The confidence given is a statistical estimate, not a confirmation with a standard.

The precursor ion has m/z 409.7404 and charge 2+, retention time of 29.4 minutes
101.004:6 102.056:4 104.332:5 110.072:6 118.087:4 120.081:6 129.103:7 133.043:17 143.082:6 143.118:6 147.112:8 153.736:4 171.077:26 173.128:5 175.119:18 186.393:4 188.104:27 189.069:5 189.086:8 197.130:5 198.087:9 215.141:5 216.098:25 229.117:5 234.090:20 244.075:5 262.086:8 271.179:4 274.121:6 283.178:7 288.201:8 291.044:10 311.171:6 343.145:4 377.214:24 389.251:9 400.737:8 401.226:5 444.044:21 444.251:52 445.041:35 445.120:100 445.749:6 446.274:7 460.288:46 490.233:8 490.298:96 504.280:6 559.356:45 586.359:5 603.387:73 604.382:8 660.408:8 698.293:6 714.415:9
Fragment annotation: 460.288 y4, 559.356 y5, 175.119 y1, 389.251 y3, 288.201 y2, 400.737 p-H2O++, 401.226 p-NH3++, 271.179 y2-NH3
Best candidate: TASVATLR
Confidence: strong, 85%
Also possible: -
Elemental formula: C34H63N11O12

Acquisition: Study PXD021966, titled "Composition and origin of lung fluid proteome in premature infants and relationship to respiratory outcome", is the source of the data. The sample comes from Homo sapiens. Sample conditions: material: tracheal aspirate; clinical group: intubated premature infant with lung injury. Peptides were generated by digestion with trypsin. MS/MS on Q Exactive, fragmentation by HCD.